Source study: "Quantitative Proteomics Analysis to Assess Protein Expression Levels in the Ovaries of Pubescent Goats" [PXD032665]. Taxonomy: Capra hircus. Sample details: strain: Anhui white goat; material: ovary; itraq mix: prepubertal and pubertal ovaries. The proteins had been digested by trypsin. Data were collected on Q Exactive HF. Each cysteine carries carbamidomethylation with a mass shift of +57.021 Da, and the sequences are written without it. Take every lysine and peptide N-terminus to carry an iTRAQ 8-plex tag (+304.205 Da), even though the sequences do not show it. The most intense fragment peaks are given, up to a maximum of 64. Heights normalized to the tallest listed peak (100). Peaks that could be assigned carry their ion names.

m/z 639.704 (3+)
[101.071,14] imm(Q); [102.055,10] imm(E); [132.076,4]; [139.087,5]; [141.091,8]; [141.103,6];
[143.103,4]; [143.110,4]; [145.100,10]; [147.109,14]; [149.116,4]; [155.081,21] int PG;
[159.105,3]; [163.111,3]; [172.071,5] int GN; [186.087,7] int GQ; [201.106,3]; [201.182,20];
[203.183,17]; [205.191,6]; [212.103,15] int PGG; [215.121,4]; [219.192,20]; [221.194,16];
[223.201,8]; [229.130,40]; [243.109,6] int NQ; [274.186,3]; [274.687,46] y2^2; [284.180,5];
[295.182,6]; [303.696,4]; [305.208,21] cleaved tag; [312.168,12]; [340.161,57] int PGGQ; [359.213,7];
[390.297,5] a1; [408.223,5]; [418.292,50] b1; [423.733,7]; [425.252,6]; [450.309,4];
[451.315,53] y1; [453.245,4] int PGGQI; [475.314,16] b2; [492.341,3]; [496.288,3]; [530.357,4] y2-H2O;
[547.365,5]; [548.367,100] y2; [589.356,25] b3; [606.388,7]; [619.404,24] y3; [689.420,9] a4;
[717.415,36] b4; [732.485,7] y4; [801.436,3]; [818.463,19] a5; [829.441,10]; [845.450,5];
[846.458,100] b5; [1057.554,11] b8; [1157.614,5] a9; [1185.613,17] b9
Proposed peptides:
- LGNQEPGGQIAPK - 0.99
PTMs: only the fixed ones
Elemental formula: C70[13C]14H141N23[15N]2O25
Calculated monoisotopic mass: 1916.0941 Da
Share of listed intensity explained: 70%
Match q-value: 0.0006
Source protein: Serpin domain-containing protein (A0A8C2RRV2)
Protein positions: 25-37
Taxon: Capra hircus
Neutral mass: 1916.090 Da
Residues whose order the peaks leave open: P6-G8